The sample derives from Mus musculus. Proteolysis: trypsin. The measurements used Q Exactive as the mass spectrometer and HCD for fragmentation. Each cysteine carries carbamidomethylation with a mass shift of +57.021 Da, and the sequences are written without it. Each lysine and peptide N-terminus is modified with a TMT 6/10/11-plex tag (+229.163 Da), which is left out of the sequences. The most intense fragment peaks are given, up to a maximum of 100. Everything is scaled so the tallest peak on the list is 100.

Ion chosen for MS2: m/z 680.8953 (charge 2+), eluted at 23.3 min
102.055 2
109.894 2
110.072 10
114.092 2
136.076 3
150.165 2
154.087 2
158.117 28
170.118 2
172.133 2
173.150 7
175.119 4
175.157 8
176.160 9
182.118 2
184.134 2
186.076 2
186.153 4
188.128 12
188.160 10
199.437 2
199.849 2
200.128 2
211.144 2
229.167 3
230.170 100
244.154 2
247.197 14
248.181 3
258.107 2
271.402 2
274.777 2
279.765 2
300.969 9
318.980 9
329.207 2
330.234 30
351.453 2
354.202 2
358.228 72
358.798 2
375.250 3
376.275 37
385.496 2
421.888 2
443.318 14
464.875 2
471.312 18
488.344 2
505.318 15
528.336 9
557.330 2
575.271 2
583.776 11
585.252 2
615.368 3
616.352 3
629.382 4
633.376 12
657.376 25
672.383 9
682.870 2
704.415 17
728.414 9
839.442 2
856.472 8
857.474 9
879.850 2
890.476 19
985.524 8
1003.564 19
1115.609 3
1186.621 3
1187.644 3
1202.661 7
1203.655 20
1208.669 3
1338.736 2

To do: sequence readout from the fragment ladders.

The precursor at m/z 680.8953 with charge 2+ has a neutral mass of 1359.776 Da.

y series, read from the C-terminus, starting from water plus a proton (19.018):
y1 376.275: +357.257 = K(+229.16)
y2 505.318: +129.043 = E
y3 633.376: +128.058 = Q
y4 704.415: +71.039 = A
y? 890.476: +186.061 = a gap that may be W, or A + D, or E + G (this step gives no order)
y? 1003.564: +113.088 = L/I
From the last y ion to the whole peptide (MH+): 357.22 = Q with the terminal +229.16

Reading from the N-terminal end, the b series starts at a proton (1.007):
b1 358.228: +357.221 = Q with the terminal +229.16
b2 471.312: +113.084 = L/I
b3 528.336: +57.024 = G
b4 657.376: +129.040 = E
b5 728.414: +71.038 = A
b6 856.472: +128.058 = Q
b7 985.524: +129.052 = E
Going from the last b ion to the whole peptide (MH+ minus water): 357.25 = K(+229.16)

matched_peptide = QIGEAQEK; calculated_mass = 1359.776 Da. Telling L from I takes more than these masses.

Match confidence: 99%
Fragment ions: 102.06 Imm-E; 230.17 cleaved tag; 258.11 int QE; 330.23 a1; 358.23 b1; 376.28 y1; 443.32 a2; 471.31 b2; 505.32 y2; 528.34 b3; 615.37 y3-18; 616.35 y3-17; 629.38 a4; 633.38 y3; 657.38 b4; 672.38 parent-17^2; 704.42 y4; 728.41 b5; 839.44 b6-17; 856.47 b6; 890.48 y6; 985.52 b7; 1003.56 y7